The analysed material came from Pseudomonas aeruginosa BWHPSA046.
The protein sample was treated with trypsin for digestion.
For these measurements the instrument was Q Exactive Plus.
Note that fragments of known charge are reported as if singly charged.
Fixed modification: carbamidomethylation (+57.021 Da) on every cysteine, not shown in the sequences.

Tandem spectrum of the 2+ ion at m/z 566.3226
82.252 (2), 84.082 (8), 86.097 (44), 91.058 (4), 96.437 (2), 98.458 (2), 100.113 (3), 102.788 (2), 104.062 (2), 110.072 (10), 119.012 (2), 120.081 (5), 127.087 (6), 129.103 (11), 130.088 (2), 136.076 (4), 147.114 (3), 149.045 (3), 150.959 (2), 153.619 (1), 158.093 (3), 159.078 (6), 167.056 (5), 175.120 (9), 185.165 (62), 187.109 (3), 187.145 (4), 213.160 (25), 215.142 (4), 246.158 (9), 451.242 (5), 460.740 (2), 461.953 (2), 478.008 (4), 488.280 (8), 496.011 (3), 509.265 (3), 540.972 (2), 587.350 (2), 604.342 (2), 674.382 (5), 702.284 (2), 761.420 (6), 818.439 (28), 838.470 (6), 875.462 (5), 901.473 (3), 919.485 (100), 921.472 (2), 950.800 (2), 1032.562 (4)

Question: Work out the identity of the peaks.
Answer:
m/z 175.120: y1 +R
m/z 246.158: y2 +A
m/z 488.280: y4 +IE
m/z 587.350: y5 +V
m/z 674.382: y6 +S
m/z 761.420: y7 +S
m/z 818.439: y8 +G
m/z 919.485: y9 +T
m/z 1032.562: y10 +I
m/z 213.160: b2 +VI
m/z 158.093: y1-NH3
m/z 901.473: y9-H2O
m/z 451.242: y9-H2O(2+)
m/z 185.165: a2
m/z 159.078: int. TG
m/z 187.109: int. SV
m/z 187.145: int. IT-CO
m/z 215.142: int. IT
m/z 86.097: immonium L/I

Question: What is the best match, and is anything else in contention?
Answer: VITGSSVIEAR, very strong, 99%